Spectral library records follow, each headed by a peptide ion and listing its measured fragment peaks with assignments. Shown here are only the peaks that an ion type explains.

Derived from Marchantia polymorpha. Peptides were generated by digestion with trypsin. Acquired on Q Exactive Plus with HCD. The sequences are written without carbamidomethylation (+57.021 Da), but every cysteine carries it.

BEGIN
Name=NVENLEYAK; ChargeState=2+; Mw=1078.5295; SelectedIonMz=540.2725
102.055=5 "immonium E"
129.102=9 "y1-H2O"
130.086=5 "y1-NH3"
136.076=4 "immonium Y"
147.113=11 "y1"
186.123=100 "a2"
197.092=2 "b2-NH3"
200.139=2 "y2-H2O"
201.123=5 "y2-NH3"
214.118=21 "b2"
218.149=7 "y2"
228.134=6 "internal NL"
229.118=3 "internal VE"
243.133=4 "internal LE"
244.091=4 "internal EN"
339.166=4 "internal ENL-H2O"
343.159=3 "b3"
357.176=7 "internal ENL"
369.191=2 "y6²⁺"
381.212=17 "y3"
486.217=5 "internal ENLE"
492.245=3 "y4-H2O"
510.255=9 "y4"
623.341=6 "y5"
720.350=3 "y6-NH3"
737.381=18 "y6"
848.413=11 "y7-H2O"
866.424=52 "y7"
965.487=2 "y8"
END
Posterior probability: 99%

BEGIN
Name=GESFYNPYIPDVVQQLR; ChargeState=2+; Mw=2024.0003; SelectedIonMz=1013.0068
120.081=9 "immonium F"
136.075=10 "immonium Y"
175.119=7 "y1"
187.071=4 "b2"
233.127=3 "internal PY-CO"
256.092=5 "b3-H2O"
261.124=6 "internal PY"
274.102=6 "b3"
278.113=4 "internal YN"
283.142=3 "internal FY-CO"
311.138=3 "internal FY"
374.206=4 "internal PYI"
375.166=7 "internal YNP"
403.159=7 "b4-H2O"
421.171=4 "b4"
425.179=3 "internal FYN"
538.227=4 "internal YNPY"
544.316=4 "y4"
556.235=3 "a5"
566.222=2 "b5-H2O"
584.228=3 "b5"
643.385=3 "y5"
664.369=3 "y11²⁺"
681.249=8 "b6-NH3"
742.450=8 "y6"
857.473=2 "y7"
954.534=100 "y8"
1054.442=4 "b9-NH3"
1067.612=12 "y9"
1071.473=6 "b9"
1230.682=7 "y10"
1327.732=69 "y11"
1441.778=17 "y12"
1604.812=4 "y13"
END
Posterior probability: 99%

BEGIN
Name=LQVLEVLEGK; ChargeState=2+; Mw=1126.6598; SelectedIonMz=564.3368
101.071=10 "immonium Q"
129.102=9 "y1-H2O"
130.086=3 "y1-NH3"
147.112=7 "y1"
185.164=5 "internal VL-CO"
186.123=4 "y2-H2O"
200.139=7 "internal QV-CO"
204.134=18 "y2"
213.158=7 "internal VL"
214.154=6 "a2"
225.122=25 "b2-NH3"
228.132=3 "internal QV"
242.149=100 "b2"
243.133=10 "internal LE"
315.165=9 "y3-H2O"
324.190=5 "b3-NH3"
333.175=15 "y3"
341.216=20 "b3"
342.201=20 "internal VLE"
441.269=9 "internal VLEV"
446.259=20 "y4"
455.285=6 "internal LEVL"
471.240=4 "internal EVLE"
498.788=18 "y9-H2O²⁺"
499.284=3 "y9-NH3²⁺"
545.327=17 "y5"
656.357=4 "y6-H2O"
674.370=22 "y6"
787.453=45 "y7"
886.521=83 "y8"
997.552=14 "y9-NH3"
END
Posterior probability: 99%

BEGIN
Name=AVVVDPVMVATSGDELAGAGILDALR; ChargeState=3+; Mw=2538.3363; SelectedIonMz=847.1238
102.055=3 "immonium E"
143.118=21 "a2"
171.112=42 "b2"
171.149=4 "internal VV-CO"
175.118=17 "y1"
197.128=7 "internal PV"
199.143=8 "internal VV"
245.076=4 "internal DE"
260.086=4 "internal SGD"
270.180=55 "b3"
288.203=9 "y2"
312.155=7 "internal VDP"
314.170=16 "internal VVD"
328.168=5 "internal PVM"
340.149=5 "internal DEL-H2O"
341.254=6 "a4"
358.160=5 "internal DEL"
359.239=19 "y3"
361.136=3 "internal TSGD"
369.248=12 "b4"
389.130=4 "internal SGDE"
427.236=7 "internal PVMV"
443.193=4 "internal DPVM"
474.267=24 "y4"
484.276=14 "b5"
498.273=9 "internal PVMVA"
587.349=32 "y5"
680.394=8 "b7"
700.431=16 "y6"
757.455=69 "y7"
811.437=24 "b8"
828.490=22 "y8"
885.513=100 "y9"
910.506=20 "b9"
956.549=56 "y10"
981.533=4 "b10"
1069.633=14 "y11"
1313.694=4 "y13"
1457.756=3 "y15"
END
Posterior probability: 99%